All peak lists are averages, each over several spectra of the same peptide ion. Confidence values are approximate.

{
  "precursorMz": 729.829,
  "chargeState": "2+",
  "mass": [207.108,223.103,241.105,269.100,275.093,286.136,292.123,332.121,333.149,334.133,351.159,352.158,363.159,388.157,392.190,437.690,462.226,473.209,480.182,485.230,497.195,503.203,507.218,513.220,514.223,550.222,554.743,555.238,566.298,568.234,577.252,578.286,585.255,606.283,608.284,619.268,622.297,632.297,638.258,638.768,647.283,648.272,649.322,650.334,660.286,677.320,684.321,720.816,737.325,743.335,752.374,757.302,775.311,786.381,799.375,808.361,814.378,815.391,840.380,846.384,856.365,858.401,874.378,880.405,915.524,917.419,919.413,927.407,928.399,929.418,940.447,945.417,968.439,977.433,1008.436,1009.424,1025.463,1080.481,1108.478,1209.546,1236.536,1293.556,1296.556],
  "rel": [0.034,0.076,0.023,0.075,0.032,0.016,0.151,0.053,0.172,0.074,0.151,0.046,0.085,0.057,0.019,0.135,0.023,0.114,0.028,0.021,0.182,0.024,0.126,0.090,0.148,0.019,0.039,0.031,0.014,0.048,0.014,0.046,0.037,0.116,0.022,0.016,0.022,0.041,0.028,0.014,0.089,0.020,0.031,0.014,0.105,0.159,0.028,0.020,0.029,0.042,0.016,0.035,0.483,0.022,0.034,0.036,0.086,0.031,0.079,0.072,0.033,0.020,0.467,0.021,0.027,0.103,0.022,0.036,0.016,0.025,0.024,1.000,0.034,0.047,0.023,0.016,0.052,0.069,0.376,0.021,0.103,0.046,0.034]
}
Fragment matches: y2 at 223.103, a2 at 241.105, b2 at 269.100, int(DVA) at 286.136, int(YQ) at 292.123, y3-H2O at 333.149, y3-NH3 at 334.133, y3 at 351.159, y3 isotope at 352.158, int(AYQ) at 363.159, b6++ at 388.157, int(PFF) at 392.190, b7++ at 437.690, int(VAYQ) at 462.226, b8++ at 473.209, a4 at 485.230, y4-NH3 at 497.195, int(PFFD) at 507.218, b4 at 513.220, y4 at 514.223, b9++ at 554.743, b9++ isotope at 555.238, y5-NH3 at 568.234, y5 at 585.255, int(PFFDV) at 606.283, a5 at 632.297, b11-NH3++ at 638.768, b11++ at 647.283, b5 at 660.286, int(PFFDVA) at 677.320, y6 at 684.321, precursor-H2O++ at 720.816, b6-H2O at 757.302, b6 at 775.311, a7 at 846.384, b7-H2O at 856.365, b7 at 874.378, a8 at 917.419, b8-H2O at 927.407, y8-H2O at 928.399, b8 at 945.417, a9 at 1080.481, b9 at 1108.478, b10 at 1236.536, b11 at 1293.556
ID: HMPFFDVAYQGF
Assignment confidence: 99%
Mods: none
Calculated mass: 1457.6438 Da
Explained intensity: 82%
Backbone bonds with an ion: 9 of 11
Residues whose order the peaks leave open: H1-M2, P3-F4

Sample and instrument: Sample organism: Zea mays. The method of fragmentation was CID.